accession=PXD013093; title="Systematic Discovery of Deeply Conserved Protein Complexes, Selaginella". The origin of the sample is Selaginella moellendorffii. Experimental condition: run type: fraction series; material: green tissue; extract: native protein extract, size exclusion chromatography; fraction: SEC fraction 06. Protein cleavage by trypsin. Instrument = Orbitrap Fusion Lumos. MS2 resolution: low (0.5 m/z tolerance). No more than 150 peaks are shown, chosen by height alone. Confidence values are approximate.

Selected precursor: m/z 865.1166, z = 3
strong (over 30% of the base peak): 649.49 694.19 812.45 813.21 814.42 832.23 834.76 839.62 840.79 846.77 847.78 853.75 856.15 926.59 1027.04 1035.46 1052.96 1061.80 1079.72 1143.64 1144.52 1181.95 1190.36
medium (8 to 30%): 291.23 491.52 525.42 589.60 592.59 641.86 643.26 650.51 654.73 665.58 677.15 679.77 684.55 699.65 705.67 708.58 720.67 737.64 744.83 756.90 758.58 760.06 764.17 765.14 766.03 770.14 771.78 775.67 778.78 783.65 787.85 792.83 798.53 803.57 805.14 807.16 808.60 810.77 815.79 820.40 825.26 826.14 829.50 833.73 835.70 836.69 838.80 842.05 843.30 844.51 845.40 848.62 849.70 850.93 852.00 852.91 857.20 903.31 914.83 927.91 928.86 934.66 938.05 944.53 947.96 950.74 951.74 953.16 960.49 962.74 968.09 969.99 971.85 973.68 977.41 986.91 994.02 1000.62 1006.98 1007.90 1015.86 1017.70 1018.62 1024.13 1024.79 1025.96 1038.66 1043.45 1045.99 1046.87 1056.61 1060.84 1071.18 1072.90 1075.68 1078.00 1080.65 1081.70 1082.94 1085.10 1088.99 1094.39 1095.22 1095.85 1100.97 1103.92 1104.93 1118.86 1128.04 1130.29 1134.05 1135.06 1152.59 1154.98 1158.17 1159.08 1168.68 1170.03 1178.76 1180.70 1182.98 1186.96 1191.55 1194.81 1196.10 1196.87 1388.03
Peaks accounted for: 291.23 y3; 491.52 y5; 592.59 y6; 649.49 y7; 1079.72 y11; 1178.76 y12; 834.76 y17²⁺; 1035.46 y22²⁺; 525.42 b6; 839.62 b10; 926.59 b11; 1181.95 b14; 708.58 b16²⁺; 650.51 y7 isotope; 1080.65 y11 isotope; 1182.98 b14 isotope
Shortlist: {"AVAVLAGTGVSGVVSFVEDGEGTTVSGK": 0.90}
Mods: none | Monoisotopic mass: 2592.3283 Da | Precursor mass error: -0.1 ppm | Intensity explained: 12% | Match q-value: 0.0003 | From protein: Superoxide dismutase [Cu-Zn] (SELMODRAFT_271798, D8RT63) | Protein positions: 6-33 | Organism: Selaginella moellendorffii | Neutral mass: 2592.328 Da | Residues the ladder does not order: A1-A6, G7-V10, G12-V14, S15-F16, E18-E21, T24-V25, S26-K28